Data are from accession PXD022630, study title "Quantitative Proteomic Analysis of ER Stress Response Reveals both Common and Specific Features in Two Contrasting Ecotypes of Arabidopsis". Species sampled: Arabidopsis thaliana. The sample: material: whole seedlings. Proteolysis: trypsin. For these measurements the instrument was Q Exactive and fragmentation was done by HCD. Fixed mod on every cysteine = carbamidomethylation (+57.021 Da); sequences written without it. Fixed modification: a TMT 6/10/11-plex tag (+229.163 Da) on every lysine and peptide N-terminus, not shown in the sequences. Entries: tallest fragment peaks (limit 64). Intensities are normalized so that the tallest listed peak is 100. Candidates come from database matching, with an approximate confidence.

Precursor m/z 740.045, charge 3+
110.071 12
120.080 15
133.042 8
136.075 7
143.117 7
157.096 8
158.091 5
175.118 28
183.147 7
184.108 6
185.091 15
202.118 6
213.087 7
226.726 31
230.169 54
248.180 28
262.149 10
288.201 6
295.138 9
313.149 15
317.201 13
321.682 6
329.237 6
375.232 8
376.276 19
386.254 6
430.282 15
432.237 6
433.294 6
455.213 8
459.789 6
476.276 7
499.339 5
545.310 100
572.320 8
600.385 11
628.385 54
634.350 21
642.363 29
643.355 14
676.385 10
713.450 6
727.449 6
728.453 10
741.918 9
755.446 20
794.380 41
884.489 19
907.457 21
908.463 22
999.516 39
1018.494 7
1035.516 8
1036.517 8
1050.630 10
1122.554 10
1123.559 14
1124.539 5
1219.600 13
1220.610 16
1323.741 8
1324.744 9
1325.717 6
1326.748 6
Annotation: 175.118: y1, 262.149: y2, 375.232: y3, 476.276: y4, 634.350: y6, 794.380: y7, 907.457: y8, 1035.516: y9, 1122.554: y10, 1219.600: y11, 317.201: b1, 430.282: b2, 545.310: b3, 642.363: b4, 755.446: b5, 884.489: b6, 999.516: b7, 158.091: y1-NH3, 1018.494: y9-NH3, 727.449: a5, 157.096: int PS-CO, 185.091: int PS, 213.087: int DP, 295.138: int PSQ-H2O, 313.149: int PSQ, 455.213: int DPLE, 133.042: immonium C(cam), 230.169: tag ion, 908.463: y8 M+1, 1036.517: y9 M+1, 1123.559: y10 M+1, 1220.610: y11 M+1
Interpretation: SIDPLEDPSQLCSATLSR, high
Modifications: only the fixed ones; Elemental formula: C90[13C]4H157N24[15N]O34S; Calculated monoisotopic mass: 2217.1150 Da; Intensity explained: 63%; Cleavages seen: 16 of 17; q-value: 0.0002; Precursor neutral mass: 2217.113 Da